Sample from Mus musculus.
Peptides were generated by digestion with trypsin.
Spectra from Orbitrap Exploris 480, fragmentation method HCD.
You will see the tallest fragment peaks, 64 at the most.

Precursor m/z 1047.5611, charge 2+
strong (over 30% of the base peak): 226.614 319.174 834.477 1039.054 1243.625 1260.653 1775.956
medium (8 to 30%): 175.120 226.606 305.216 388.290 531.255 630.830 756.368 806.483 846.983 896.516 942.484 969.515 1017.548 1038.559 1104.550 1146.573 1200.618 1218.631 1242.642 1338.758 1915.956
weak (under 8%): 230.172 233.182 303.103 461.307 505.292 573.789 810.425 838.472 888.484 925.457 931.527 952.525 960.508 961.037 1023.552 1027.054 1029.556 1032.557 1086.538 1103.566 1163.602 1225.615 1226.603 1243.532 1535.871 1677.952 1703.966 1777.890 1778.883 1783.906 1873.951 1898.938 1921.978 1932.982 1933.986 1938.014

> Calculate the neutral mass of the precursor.
Applying (m/z − 1.00728) × 2 yields 2093.108 Da.

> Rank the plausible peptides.
[+42.0106]-MEVK[+304.2071]PPPGRPQPDSGR - 99%

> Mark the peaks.
y1 175.120, b2 303.103, cleaved tag 305.216, y3 319.174, internal-PPPGR 505.292, y5 531.255, y11-NH3++ 573.789, y12++ 630.830, y7 756.368, a4 806.483, b4 834.477, y13-NH3++ 838.472, y13++ 846.983, b13++ 888.484, y14++ 896.516, b5 931.527, y15-NH3++ 952.525, b15++ 960.508, y15++ 961.037, prec-H2O++ 1038.559, prec-NH3++ 1039.054, y11-NH3 1146.573, y11 1163.602, y12-H2O 1242.642, y12-NH3 1243.625, y12 1260.653, b9 1338.758, b13 1775.956

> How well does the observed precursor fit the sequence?
Error in ppm: +3.1 (calculated m/z 1047.5579).

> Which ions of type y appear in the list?
y1, y3, y5, y7, y11, y12, y13, y14 and y15.